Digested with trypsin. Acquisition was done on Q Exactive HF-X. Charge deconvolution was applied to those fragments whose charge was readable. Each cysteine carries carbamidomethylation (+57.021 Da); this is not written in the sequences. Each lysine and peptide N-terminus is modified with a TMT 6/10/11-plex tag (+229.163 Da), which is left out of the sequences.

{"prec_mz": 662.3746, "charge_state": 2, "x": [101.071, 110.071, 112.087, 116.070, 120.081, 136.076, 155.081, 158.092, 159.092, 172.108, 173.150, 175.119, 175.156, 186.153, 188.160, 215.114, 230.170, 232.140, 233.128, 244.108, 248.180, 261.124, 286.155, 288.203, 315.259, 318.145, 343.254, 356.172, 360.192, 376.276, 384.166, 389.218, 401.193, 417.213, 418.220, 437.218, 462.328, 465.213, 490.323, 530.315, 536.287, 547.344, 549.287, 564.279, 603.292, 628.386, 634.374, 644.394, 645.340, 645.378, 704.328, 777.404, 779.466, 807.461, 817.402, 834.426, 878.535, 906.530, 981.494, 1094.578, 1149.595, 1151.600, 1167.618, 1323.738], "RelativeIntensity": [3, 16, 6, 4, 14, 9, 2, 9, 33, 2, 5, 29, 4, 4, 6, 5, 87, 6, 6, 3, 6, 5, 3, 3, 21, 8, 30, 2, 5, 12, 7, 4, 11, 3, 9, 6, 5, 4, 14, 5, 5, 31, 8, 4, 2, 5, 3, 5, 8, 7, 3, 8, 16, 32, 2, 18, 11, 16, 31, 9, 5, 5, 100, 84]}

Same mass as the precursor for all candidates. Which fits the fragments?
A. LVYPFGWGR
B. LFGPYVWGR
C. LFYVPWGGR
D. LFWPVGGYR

B (LFGPYVWGR). Count the b and y ions that match: 7 for A, 12 for B, 6 for C and 5 for D.

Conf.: 0.99
Fragment assignments: immonium R-NH3 (112.087), immonium F (120.081), immonium Y (136.076), internal GP (155.081), y1-NH3 (158.092), immonium W (159.092), y1 (175.119), y2-NH3 (215.114), tag ion (230.170), y2 (232.140), internal PY-CO (233.128), internal WG (244.108), internal PY (261.124), internal VW (286.155), a1 (315.259), internal GPY (318.145), b1 (343.254), internal PYV (360.192), y3-NH3 (401.193), internal GPYV (417.213), y3 (418.220), a2 (462.328), internal FGPY (465.213), b2 (490.323), b3 (547.344), internal PYVWG (603.292), b4 (644.394), y6 (777.404), a5 (779.466), b5 (807.461), y7-NH3 (817.402), y7 (834.426), a6 (878.535), b6 (906.530), y8 (981.494), parent (1323.738)